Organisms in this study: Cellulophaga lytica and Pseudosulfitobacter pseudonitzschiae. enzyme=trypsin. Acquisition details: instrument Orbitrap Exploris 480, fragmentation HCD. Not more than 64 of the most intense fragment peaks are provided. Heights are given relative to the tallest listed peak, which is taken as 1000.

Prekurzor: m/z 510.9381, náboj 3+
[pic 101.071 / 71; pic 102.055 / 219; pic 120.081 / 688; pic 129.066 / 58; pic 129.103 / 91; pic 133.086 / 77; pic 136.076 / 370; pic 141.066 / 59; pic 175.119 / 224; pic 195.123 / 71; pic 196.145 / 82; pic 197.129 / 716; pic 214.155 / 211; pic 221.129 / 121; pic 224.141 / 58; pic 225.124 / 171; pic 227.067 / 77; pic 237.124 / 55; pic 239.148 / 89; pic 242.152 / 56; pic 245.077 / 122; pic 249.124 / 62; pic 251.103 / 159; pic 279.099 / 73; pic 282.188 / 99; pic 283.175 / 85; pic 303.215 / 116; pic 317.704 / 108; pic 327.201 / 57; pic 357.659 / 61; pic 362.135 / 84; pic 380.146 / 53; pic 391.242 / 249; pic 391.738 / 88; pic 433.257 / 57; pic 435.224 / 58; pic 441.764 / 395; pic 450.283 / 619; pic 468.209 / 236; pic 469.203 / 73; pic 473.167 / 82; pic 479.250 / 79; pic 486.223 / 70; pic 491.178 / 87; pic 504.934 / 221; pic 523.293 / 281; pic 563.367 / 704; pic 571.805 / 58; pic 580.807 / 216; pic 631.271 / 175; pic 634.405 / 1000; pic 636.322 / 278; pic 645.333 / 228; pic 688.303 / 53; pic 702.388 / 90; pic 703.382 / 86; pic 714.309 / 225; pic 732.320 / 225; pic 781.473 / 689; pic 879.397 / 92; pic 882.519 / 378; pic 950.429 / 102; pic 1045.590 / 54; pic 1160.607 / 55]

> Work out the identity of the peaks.
  634.41 y5
  563.37 y4
  781.47 y6
  120.08 imm F
  450.28 y3
  441.76 y7(2+)
  882.52 y7
  136.08 imm Y
  523.29 y8(2+)
  636.32 y10-H2O(2+)
  391.24 y6(2+)
  468.21 b4-H2O
  645.33 y10(2+)
  732.32 b6-H2O
  175.12 y1
  504.93 precursor-H2O(3+)
  102.06 imm E
  580.81 y9(2+)
  214.16 a2
  631.27 b5-H2O
  225.12 b2-NH3
  251.10 int(DY-CO)
  245.08 int(ED)
  221.13 int(TF-CO)
  303.22 y2
  317.70 y5(2+)
  950.43 b8-H2O
  282.19 y4(2+)
  879.40 b7-H2O
  362.14 int(DYT-H2O)
  227.07 int(ED-H2O)
  279.10 int(DY)
  101.07 a1
  486.22 b4
  249.12 int(TF)
  224.14 b2-H2O
  571.81 y9-H2O(2+)
  433.26 y3-NH3
  242.15 b2
  1160.61 y9
  1045.59 y8
  380.15 int(DYT)

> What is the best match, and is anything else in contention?
QLEDYTFALFKR
Confidence: confident, 99%

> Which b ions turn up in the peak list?
b2 and b4.

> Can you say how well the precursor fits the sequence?
We calculate m/z 510.9366, so the error is +3.0 ppm.

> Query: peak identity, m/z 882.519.
That's y7 at m/z 882.519, in other words the last 7 residues (TFALFKR), charge 1+.